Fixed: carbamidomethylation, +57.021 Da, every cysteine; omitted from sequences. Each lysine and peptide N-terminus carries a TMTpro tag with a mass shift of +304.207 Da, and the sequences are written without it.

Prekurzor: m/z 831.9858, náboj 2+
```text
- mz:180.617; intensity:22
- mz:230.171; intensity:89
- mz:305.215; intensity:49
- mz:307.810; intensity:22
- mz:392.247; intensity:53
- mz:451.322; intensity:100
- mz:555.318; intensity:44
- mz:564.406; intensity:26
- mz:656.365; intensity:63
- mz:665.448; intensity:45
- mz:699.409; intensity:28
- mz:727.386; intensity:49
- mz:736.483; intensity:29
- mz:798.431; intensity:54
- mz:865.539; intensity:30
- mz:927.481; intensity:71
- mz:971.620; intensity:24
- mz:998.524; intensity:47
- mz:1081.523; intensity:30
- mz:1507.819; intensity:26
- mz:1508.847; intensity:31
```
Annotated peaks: 305.215 tag ion | 392.247 b1 | 451.322 y1 | 555.318 b2 | 564.406 y2 | 656.365 b3 | 665.448 y3 | 727.386 b4 | 736.483 y4 | 798.431 b5 | 865.539 y5 | 927.481 b6 | 998.524 b7
Match: SYTAAEATLK 0.99
Backbone bonds with an ion: 9 of 9
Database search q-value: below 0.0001
Neutral mass: 1661.957 Da

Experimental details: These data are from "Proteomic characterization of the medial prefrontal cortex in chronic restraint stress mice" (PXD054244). Sample species: Mus musculus. Conditions of this sample: material: medial prefrontal cortex. enzyme=trypsin. The measurements were made on Orbitrap Fusion Lumos.